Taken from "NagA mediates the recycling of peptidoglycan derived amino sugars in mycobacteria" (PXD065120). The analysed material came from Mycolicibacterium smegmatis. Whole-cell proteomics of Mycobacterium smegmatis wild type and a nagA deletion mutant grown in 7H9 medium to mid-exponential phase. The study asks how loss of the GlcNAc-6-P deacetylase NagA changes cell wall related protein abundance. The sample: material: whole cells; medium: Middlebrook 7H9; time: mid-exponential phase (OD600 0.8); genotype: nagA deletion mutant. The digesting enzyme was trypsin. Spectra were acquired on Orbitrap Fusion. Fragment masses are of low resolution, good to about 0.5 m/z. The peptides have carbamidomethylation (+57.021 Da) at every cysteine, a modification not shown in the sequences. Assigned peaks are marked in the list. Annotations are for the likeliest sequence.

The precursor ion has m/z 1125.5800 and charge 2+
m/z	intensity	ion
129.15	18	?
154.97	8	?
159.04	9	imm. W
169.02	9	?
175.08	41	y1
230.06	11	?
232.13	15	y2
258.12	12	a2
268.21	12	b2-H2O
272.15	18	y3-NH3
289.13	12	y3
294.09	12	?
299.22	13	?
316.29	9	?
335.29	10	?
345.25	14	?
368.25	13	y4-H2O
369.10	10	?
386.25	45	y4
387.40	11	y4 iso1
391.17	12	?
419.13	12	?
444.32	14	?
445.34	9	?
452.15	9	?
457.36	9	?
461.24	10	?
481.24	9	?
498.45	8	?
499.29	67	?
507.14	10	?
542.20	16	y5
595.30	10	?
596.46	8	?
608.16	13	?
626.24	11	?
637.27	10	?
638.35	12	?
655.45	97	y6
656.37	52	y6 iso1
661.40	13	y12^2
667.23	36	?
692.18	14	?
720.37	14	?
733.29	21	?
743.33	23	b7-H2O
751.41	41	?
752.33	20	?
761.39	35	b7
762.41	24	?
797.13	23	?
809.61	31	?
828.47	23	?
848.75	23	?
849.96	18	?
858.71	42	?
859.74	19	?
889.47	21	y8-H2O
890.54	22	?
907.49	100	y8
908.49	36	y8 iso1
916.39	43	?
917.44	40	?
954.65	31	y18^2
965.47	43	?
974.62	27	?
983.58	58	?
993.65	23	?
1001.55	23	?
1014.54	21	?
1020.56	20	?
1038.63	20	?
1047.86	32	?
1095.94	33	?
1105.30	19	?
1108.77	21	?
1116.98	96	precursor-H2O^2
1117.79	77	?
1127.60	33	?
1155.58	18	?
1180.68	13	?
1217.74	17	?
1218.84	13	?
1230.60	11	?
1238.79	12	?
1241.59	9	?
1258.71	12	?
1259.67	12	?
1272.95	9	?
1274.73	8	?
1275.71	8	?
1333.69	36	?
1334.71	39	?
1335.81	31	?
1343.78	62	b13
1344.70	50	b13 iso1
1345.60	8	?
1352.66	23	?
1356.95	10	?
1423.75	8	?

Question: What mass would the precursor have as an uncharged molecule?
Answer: 2249.145 Da, obtained as 2 × (m/z − 1.00728).

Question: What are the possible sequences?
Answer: VWGPPSHPATVVDHDLRPGGR, 0.99

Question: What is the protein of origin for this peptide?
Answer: Activator of Hsp90 ATPase homologue 1/2-like C-terminal domain-containing protein (MSMEG_6760, A0R731), residues 41 to 61.

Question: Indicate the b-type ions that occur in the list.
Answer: b7 and b13.

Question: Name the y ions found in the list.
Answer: y1, y2, y3, y4, y5, y6, y8, y12 and y18.

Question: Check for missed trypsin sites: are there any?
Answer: No site was missed.